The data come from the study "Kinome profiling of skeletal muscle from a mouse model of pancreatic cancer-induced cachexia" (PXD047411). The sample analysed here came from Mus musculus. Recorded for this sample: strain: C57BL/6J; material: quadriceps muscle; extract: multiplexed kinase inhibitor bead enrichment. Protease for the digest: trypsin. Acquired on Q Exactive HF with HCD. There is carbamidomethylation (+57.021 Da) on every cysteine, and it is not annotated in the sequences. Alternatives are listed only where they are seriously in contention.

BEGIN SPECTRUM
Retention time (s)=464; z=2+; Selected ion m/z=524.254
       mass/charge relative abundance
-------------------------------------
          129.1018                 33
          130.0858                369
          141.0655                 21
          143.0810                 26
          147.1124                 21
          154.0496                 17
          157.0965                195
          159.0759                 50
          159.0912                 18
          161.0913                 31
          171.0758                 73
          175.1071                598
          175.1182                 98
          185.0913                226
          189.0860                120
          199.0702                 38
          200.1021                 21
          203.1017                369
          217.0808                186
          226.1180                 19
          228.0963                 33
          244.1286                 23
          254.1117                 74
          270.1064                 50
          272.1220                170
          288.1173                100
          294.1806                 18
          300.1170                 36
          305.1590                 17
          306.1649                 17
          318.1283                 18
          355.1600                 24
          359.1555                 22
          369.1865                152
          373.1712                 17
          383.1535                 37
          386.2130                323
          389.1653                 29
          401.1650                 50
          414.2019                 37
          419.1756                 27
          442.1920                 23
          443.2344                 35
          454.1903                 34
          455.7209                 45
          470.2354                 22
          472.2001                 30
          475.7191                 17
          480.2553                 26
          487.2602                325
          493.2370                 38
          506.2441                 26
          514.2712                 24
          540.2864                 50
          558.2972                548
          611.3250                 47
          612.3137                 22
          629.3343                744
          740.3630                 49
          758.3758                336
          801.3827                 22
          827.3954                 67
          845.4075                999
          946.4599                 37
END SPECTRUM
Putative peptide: TTSEAATPNR, almost certain, 99%
Mods: none | Formula: C41H70N14O18 | Share of listed intensity explained: 83% | Taxon: Mus musculus
Explained peaks: internal AA 143.0810 | internal TS-CO 161.0913 | internal TS-H2O 171.0758 | a2 175.1071 | y1 175.1182 | b2-H2O 185.0913 | internal TS 189.0860 | internal SE-H2O 199.0702 | b2 203.1017 | internal SE 217.0808 | internal AAT-H2O 226.1180 | internal AAT 244.1286 | internal SEA-H2O 270.1064 | b3-H2O 272.1220 | internal SEA 288.1173 | internal TSE-H2O 300.1170 | y6-H2O++ 306.1649 | internal TSE 318.1283 | internal SEAA 359.1555 | y3-NH3 369.1865 | internal EAAT 373.1712 | y3 386.2130 | internal TSEA 389.1653 | b4-H2O 401.1650 | y8-H2O++ 414.2019 | b4 419.1756 | y4-NH3 470.2354 | b5-H2O 472.2001 | y4 487.2602 | y5-H2O 540.2864 | y5 558.2972 | y6-H2O 611.3250 | y6-NH3 612.3137 | y6 629.3343 | y7-H2O 740.3630 | y7 758.3758 | y8-H2O 827.3954 | y8 845.4075 | y9 946.4599